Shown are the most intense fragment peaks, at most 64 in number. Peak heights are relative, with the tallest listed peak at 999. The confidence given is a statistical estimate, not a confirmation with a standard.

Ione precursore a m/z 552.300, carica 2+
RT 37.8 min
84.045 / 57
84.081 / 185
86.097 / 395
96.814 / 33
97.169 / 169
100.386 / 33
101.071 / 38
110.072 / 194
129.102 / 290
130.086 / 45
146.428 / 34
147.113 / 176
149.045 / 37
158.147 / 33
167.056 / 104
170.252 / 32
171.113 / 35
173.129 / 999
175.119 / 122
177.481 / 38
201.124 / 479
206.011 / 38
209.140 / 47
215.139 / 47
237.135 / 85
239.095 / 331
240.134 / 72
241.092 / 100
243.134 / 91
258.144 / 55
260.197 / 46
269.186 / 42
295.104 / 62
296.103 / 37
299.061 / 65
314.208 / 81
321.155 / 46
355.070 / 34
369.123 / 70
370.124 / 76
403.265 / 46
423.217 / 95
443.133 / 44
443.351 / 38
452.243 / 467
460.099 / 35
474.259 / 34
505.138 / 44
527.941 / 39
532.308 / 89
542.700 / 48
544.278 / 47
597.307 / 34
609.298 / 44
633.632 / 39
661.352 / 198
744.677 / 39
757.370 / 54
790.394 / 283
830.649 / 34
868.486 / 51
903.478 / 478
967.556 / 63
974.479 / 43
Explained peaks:
- immonium E-H2O, 84.045
- immonium K-NH3, 84.081
- immonium L/I, 86.097
- immonium Q, 101.071
- y1-H2O, 129.102
- y1-NH3, 130.086
- y1, 147.113
- a2, 173.129
- b2, 201.124
- internal LE-CO, 215.139
- internal LE, 243.134
- y2-NH3, 258.144
- b3, 314.208
- y3, 403.265
- y7^2, 452.243
- y4, 532.308
- y5, 661.352
- y6, 790.394
- y7, 903.478
Potential peptides:
1) SILEEEKQK	99%
Modifications: none; Elemental formula: C47H82N12O18; Monoisotopic mass: 1102.5870 Da; Share of listed intensity explained: 61%; Neutral mass: 1102.585 Da

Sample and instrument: The sample material stems from Drosophila melanogaster. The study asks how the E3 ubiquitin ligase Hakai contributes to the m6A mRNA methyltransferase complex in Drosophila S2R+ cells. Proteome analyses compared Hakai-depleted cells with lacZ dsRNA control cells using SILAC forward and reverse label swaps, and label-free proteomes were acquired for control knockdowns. Recorded for this sample: strain: S2R+; material: cells; genotype: control knockdown (lacZ dsRNA). The sample was digested using trypsin. The fragmentation method was HCD, and the measurements were made on Q Exactive Plus.